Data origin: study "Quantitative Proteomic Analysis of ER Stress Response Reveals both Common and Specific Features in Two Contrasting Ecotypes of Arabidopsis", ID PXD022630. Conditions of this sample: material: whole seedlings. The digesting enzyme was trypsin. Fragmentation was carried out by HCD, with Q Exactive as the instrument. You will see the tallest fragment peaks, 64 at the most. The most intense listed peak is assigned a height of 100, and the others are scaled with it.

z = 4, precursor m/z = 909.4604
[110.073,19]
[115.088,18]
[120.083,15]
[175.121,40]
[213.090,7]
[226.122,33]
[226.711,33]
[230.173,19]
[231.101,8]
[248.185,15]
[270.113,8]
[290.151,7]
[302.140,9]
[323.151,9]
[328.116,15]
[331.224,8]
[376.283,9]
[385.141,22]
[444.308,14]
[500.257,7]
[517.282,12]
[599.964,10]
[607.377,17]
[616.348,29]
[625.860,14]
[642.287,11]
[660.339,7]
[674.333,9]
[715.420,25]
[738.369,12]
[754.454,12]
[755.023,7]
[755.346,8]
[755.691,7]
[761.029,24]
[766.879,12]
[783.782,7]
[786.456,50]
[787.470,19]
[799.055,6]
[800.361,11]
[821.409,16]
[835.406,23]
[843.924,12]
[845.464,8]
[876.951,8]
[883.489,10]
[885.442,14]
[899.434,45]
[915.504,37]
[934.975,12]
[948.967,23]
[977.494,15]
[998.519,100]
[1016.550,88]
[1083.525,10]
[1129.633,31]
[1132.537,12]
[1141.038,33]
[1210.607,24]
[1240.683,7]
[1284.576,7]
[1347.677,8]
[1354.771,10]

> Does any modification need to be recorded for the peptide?
Yes (a TMT 6/10/11-plex tag on the N-terminus).

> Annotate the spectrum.
* 998.519 = b6
* 1016.550 = y9
* 786.456 = y7
* 899.434 = b13^2+
* 175.121 = y1
* 915.504 = y8
* 226.122 = internal PQ
* 1141.038 = b18^2+
* 1129.633 = y10
* 616.348 = y5
* 715.420 = y6
* 761.029 = b18^3+
* 1210.607 = b8
* 835.406 = b12^2+
* 948.967 = b14^2+
* 385.141 = internal GPDD
* 230.173 = intact tag
* 110.073 = imm(H)
* 787.470 = y7 M+1
* 607.377 = b3
* 977.494 = b15^2+
* 120.083 = imm(F)
* 328.116 = internal DPD
* 444.308 = b2
* 766.879 = b11^2+
* 517.282 = y4
* 1132.537 = b18-17^2+
* 738.369 = b10^2+
* 754.454 = b4
* 883.489 = b5
* 1083.525 = b17^2+
* 1354.771 = y12
* 599.964 = b13^3+
* 302.140 = internal TEA
* 323.151 = internal HQG
* 674.333 = b9^2+
* 231.101 = internal TE
* 270.113 = internal GPD
* 331.224 = b1
* 1347.677 = b9
* 1240.683 = y11-17
* 500.257 = y4-17
* 213.090 = internal DP
* 290.151 = y2

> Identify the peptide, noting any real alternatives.
* [TMT6plex]-TLYFEDPDHQGHQVGPDDPQITEAVVNIDR: confident

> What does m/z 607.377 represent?
At m/z 607.377 the ion is b3, which denotes the first 3 residues (TLY), charge 1+.

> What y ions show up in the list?
y1, y2, y4, y5, y6, y7, y8, y9, y10 and y12.

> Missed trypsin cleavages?
The peptide contains none.